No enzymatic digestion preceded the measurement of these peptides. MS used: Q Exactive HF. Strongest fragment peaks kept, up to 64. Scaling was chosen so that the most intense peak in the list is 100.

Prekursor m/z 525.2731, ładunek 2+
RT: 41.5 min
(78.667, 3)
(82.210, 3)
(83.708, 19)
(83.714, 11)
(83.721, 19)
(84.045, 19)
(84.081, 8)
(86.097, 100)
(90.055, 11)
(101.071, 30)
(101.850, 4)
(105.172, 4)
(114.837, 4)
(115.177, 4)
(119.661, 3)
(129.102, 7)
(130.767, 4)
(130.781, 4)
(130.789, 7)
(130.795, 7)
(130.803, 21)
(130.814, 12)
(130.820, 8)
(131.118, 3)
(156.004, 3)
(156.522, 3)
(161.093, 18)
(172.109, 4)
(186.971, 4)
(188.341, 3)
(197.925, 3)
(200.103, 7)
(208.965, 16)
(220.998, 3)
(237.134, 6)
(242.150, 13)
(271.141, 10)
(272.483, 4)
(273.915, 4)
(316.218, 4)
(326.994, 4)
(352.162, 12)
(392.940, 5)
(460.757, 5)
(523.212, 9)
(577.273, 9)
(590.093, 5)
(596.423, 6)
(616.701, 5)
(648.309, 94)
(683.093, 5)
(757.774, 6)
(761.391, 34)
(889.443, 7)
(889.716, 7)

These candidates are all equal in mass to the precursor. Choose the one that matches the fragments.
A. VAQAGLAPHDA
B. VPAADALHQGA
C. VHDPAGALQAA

(C)

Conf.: 99%
Interpreted peaks:
84.045: immonium Q-NH3
86.097: immonium L/I
90.055: y1
101.071: immonium Q
161.093: y2
172.109: int. QA-CO
200.103: int. QA
237.134: b2
242.150: int. LQ
271.141: y3-H2O
352.162: b3
577.273: b6
648.309: b7
761.391: b8
889.443: b9